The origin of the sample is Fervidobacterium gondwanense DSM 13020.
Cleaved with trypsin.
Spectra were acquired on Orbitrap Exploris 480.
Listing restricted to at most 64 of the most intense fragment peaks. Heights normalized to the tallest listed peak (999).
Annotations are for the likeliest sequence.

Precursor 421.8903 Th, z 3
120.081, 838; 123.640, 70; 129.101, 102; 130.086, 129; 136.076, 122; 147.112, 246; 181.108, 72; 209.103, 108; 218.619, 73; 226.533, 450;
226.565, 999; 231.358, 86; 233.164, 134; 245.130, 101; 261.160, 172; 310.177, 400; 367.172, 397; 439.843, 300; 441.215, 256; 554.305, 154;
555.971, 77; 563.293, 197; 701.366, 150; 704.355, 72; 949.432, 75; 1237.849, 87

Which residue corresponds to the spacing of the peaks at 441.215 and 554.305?
Here the gap is 113.090, a match for leucine or isoleucine (L/I) with its residue mass of 113.084.

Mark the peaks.
| m/z | ion |
|---|---|
| 120.081 | imm(F) |
| 129.101 | y1-18 |
| 130.086 | y1-17 |
| 136.076 | imm(Y) |
| 147.112 | y1 |
| 181.108 | a2 |
| 209.103 | b2 |
| 233.164 | internal FL-28 |
| 245.130 | internal LM |
| 261.160 | internal FL |
| 310.177 | y2 |
| 367.172 | b4 |
| 441.215 | y3 |
| 554.305 | y4 |
| 563.293 | b6 |
| 701.366 | y5 |

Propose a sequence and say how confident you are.
AHTGPVFLMYK, probability 0.99

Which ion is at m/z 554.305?
The peak at m/z 554.305 belongs to y4, i.e. the last 4 residues (LMYK), charge 1+.

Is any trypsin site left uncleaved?
No site was missed.

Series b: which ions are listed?
b2, b4 and b6.